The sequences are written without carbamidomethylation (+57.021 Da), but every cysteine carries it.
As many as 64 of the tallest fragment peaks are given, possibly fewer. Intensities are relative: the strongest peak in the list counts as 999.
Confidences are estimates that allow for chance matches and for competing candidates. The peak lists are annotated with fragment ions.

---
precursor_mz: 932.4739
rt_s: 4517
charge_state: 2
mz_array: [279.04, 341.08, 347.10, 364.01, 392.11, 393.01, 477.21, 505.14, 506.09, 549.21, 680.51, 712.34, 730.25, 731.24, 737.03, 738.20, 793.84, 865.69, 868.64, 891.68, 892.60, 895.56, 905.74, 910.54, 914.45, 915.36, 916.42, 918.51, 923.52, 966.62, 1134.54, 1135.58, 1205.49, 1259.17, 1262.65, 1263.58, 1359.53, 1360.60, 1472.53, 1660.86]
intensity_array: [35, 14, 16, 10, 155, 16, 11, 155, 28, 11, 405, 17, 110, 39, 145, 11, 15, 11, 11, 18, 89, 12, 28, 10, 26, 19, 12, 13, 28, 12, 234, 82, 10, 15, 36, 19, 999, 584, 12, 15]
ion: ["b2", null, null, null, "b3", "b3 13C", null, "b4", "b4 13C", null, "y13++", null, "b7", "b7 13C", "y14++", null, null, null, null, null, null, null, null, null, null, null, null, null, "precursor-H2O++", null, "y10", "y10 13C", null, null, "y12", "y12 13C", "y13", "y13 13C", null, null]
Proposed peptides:
#1 DYLLPGAPADLYEELGK: 99%
Elemental formula: C86H130N18O28 | Calculated monoisotopic mass: 1862.9302 Da | Matched intensity: 88% | Bonds covered: 5 of 16 | Taxon: Rattus norvegicus | Order taken from the database: D1-Y2, G6-A7, P8-K17

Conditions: Organisms in this study: Mus musculus and Rattus norvegicus. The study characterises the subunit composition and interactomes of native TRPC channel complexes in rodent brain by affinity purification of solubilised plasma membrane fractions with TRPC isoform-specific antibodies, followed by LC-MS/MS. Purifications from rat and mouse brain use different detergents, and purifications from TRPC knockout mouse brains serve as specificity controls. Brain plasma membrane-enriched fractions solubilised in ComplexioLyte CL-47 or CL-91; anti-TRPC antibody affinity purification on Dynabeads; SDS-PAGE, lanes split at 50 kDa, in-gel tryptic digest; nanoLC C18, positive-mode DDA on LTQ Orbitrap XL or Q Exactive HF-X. Sample details: material: brain plasma membrane-enriched fraction; extract: solubilised in ComplexioLyte CL-91. Digestion protease: trypsin. Fragment m/z values are accurate only to about 0.5.